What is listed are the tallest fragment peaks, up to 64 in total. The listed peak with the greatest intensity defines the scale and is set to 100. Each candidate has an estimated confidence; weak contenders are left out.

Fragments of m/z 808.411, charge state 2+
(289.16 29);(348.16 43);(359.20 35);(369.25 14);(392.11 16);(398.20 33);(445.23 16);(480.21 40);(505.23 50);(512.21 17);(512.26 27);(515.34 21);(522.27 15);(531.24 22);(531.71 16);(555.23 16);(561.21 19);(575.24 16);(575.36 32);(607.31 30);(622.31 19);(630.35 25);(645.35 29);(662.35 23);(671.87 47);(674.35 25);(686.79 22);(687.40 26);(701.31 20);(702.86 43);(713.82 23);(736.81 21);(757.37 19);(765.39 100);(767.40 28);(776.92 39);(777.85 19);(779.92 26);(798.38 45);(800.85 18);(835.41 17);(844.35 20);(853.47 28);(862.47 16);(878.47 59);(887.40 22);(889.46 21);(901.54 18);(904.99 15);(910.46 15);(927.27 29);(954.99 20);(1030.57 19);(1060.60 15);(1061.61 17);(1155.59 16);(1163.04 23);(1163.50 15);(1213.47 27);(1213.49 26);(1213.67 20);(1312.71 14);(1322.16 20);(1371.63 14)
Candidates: {"LM(ox)SINYLGSVYPSR": "high"}
Calculated mass: 1614.8076 Da
Bonds covered: 6 of 13
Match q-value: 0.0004
Protein's organism: Mus musculus
Neutral mass: 1614.807 Da
Residues whose order the peaks leave open: L1-S3, N5-Y6, G8-V10, P12-R14
Peak labels: y(3) = 359.20, y(4) = 522.27, y(7) = 765.39, y(8) = 878.47, y(10) = 1155.59, b(3) = 348.16, b(6)-CH4SO = 674.35

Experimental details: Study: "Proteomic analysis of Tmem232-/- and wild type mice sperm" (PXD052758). Origin (species): Mus musculus. Sample conditions: material: sperm from caudal epididymis; time: 8 weeks old; multiplexed genotypes: Tmem232 knockout and wild type. Proteolytic enzyme: trypsin. MS/MS acquired on timsTOF Pro. Where isotope peaks gave a fragment's charge, it was converted to its singly charged m/z.